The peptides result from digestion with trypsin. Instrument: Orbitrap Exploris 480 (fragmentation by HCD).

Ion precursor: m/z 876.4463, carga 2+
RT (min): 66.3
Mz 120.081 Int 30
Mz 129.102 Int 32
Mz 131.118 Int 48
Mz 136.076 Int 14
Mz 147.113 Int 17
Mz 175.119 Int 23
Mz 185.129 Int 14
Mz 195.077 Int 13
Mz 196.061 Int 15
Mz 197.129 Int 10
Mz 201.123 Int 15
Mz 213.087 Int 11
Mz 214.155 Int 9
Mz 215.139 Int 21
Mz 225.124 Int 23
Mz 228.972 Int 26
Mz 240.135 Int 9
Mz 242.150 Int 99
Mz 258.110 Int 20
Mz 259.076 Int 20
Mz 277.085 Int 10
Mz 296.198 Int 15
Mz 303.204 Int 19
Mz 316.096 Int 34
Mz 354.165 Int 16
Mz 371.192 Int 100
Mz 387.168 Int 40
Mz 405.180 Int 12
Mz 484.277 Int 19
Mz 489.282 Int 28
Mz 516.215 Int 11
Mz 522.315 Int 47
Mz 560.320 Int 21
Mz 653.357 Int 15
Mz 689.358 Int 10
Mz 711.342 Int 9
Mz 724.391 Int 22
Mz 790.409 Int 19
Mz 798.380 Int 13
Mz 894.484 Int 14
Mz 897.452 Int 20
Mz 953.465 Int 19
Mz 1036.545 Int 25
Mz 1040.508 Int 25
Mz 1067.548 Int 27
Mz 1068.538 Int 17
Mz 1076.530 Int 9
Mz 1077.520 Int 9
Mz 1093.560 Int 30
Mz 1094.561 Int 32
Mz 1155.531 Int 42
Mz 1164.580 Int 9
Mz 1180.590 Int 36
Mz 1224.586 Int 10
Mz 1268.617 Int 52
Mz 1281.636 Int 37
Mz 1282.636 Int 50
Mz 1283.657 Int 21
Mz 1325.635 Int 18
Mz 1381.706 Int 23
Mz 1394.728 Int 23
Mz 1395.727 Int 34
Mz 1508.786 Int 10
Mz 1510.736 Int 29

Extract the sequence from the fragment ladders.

Converting the precursor at m/z 876.4463 (2+) to neutral mass gives 1750.878 Da.

y fragments, read from the C-terminus, starting with one water and one proton (19.018):
y1 147.113: +128.095 = K
y 303.204: +156.091 = perhaps R, or G + V (order unknown)
y 489.282: +186.078 = W
y 560.320: +71.038 = A
y 689.358: +129.038 = E
y 790.409: +101.051 = T
y 953.465: +163.056 = Y
y 1040.508: +87.043 = S
y 1155.531: +115.023 = D
y 1268.617: +113.086 = L/I
y 1381.706: +113.089 = L/I
y 1510.736: +129.030 = E
Remainder from the last y ion to MH+: 241.15 = perhaps L/I + Q (order unknown)

Stepping through the b ions from the N-terminus, beginning from a proton (1.007):
b2 242.150: +241.143 = perhaps L/I + Q (order unknown)
b3 371.192: +129.042 = E
b4 484.277: +113.085 = L/I

Together the steps give (241.143 Da)ELLDSYTEAW(156.091 Da)K, with each open stretch written as its mass. Any L could be I.

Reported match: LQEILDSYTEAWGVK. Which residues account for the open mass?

241.143: LQ, 241.143 by calculation
156.091: GV, 156.090 by calculation
Its calculated mass is 1750.878 Da, and the precursor gives 1750.878.

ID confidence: confident
Assigned peaks: {"371.192": "b_3", "242.150": "b_2", "1268.617": "y_11", "1155.531": "y_10", "387.168": "internal EAW", "129.102": "y_1-18", "1510.736": "y_13", "489.282": "y_4", "1040.508": "y_9", "225.124": "b_2-17", "1381.706": "y_12", "560.320": "y_5", "303.204": "y_3", "484.277": "b_4", "790.409": "y_7", "953.465": "y_8", "147.113": "y_1", "354.165": "b_3-17", "136.076": "imm. Y", "689.358": "y_6", "214.155": "a_2"}